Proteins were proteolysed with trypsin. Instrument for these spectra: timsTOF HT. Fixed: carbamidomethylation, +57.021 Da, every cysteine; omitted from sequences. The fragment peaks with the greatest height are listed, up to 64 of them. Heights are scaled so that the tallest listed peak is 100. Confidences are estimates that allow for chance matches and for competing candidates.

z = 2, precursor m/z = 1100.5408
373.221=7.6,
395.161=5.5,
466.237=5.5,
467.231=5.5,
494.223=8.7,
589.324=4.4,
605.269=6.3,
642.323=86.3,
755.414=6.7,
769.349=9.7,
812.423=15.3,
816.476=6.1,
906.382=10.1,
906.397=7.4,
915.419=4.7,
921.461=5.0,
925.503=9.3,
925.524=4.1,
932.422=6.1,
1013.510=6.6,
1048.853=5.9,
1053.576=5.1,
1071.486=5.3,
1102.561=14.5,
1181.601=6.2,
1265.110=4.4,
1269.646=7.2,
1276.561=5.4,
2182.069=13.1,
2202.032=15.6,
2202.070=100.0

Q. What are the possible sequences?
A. SSYGVFQYSAGQLGLPGDPTR [99%]

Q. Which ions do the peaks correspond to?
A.
- 373.221: y3
- 395.161: b4
- 467.231: internal YGVF
- 494.223: b5
- 642.323: y6
- 755.414: y7
- 769.349: b7
- 812.423: y8
- 925.503: y9
- 932.422: b8
- 1013.510: y19^2+
- 1053.576: y10

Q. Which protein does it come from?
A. Virion protein (A0A6M4B745, Pseudomonas phage), residues 22 to 42.

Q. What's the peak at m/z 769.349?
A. m/z 769.349 is b7: the first 7 residues (SSYGVFQ), charge 1+.

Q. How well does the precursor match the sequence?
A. Against the calculated m/z of 1100.5371, the error is +3.4 ppm.

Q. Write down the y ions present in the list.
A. y3, y6, y7, y8, y9, y10 and y19.